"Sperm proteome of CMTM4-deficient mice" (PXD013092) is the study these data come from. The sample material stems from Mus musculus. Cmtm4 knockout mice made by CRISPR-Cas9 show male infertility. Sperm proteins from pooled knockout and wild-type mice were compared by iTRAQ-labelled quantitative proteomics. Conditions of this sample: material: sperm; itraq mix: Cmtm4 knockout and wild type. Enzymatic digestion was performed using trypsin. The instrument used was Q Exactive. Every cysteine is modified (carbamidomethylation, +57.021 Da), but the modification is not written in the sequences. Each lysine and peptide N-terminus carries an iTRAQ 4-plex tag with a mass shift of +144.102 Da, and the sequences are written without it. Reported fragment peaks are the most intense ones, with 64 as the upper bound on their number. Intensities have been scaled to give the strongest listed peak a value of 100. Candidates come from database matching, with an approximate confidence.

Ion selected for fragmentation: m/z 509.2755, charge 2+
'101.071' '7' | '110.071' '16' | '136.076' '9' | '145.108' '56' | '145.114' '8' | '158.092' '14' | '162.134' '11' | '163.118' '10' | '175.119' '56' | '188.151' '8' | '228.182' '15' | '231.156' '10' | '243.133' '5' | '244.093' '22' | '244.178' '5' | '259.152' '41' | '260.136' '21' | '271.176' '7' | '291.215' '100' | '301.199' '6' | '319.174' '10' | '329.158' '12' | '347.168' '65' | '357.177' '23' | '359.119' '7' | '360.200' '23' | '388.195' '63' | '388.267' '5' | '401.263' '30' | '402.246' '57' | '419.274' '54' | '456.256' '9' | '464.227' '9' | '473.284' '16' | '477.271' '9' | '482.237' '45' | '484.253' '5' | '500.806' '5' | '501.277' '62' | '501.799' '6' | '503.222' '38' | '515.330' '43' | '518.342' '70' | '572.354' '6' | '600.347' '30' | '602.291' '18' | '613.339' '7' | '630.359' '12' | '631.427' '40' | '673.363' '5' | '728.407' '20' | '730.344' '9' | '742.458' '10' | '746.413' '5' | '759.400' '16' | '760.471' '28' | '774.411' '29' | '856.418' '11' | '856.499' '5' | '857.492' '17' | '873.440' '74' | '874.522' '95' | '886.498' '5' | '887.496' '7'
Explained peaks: y1 +R = 175.119, y4 +VQL = 515.330, y5 +D = 630.359, y6 +E = 759.400, b1 +N = 259.152, b2 +E = 388.195, b3 +D = 503.222, b4 +V = 602.291, b5 +Q = 730.344, y1-NH3 = 158.092, y2-NH3 = 271.176, a1 = 231.156, a2 = 360.200, imm(Q) = 101.071, intact tag = 145.108
Putative peptide: NEDVQLR (very strong, 99%)
Mods: only the fixed ones; Elemental formula: C39[13C]3H72N13[15N]O15; Monoisotopic mass: 1016.5373 Da; Mass error: -0.8 ppm; Explained intensity: 27%; Stretches of unproven order: none